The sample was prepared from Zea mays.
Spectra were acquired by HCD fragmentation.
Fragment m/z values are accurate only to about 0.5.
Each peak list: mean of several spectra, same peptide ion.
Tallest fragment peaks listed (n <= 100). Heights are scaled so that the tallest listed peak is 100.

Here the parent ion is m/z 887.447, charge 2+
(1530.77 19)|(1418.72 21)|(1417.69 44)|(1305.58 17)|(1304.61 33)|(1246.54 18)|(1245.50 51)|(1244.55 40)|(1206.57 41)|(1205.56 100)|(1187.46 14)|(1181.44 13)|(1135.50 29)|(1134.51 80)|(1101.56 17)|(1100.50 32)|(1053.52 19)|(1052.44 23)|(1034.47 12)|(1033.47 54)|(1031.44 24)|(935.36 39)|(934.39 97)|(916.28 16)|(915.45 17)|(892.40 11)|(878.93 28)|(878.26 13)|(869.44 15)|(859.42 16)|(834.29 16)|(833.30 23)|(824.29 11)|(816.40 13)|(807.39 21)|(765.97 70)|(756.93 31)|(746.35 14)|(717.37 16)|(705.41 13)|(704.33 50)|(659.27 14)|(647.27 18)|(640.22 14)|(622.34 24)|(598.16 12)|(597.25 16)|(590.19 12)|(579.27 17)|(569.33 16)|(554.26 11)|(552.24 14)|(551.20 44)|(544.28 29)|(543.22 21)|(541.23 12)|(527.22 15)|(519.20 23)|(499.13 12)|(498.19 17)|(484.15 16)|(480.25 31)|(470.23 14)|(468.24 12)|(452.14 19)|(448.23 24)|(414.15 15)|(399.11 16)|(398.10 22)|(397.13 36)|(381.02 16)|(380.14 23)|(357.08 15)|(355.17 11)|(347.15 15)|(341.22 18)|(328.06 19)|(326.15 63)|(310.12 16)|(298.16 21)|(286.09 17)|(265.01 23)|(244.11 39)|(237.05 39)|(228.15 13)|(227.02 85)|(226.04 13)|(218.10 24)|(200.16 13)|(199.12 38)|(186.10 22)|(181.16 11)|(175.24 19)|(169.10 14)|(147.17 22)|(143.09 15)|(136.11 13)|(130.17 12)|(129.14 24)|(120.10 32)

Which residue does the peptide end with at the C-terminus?
The residue is lysine (K).

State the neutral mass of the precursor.
1772.879 Da, calculated as (m/z − 1.00728) × 2.

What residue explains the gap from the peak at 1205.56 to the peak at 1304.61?
For a gap of 99.05, the match is valine (V), with residue mass 99.07.

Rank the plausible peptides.
AATPEVATVTEGGAATEAK
ID confidence: 99%
Other contenders: none close

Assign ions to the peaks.
1205.56,y13
934.39,y10
1134.51,y12
765.97,y16++
1033.47,y11
704.33,y8
551.20,b6-H2O
1206.57,y13 13C
935.36,y10 13C
244.11,b3
1304.61,y14
1135.50,y12 13C
448.23,y4
622.34,b7-H2O
218.10,y2
129.14,y1-H2O
1052.44,b11-H2O
519.20,y5
833.30,y9
147.17,y1
1053.52,b11-H2O 13C
1530.77,y16
452.14,b5-H2O
341.22,b4
647.27,y7
1305.58,y14 13C
569.33,b6
717.37,y15++
834.29,y9 13C
347.15,y3
143.09,b2
470.23,b5
552.24,b6-H2O 13C
640.22,b7
816.40,y17++ or y9-NH3
705.41,y8 13C
878.26,p-H2O++
226.04,b3-H2O
541.23,a6
590.19,y6
1034.47,y11 13C

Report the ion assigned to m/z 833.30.
The peak at m/z 833.30 is assigned to y9, which represents the last 9 residues (EGGAATEAK), charge 1+.

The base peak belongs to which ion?
m/z 1205.56, ion y13, the last 13 residues (ATVTEGGAATEAK), charge 1+.

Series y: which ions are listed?
y1, y2, y3, y4, y5, y6, y7, y8, y9, y10, y11, y12, y13, y14, y15 and y16.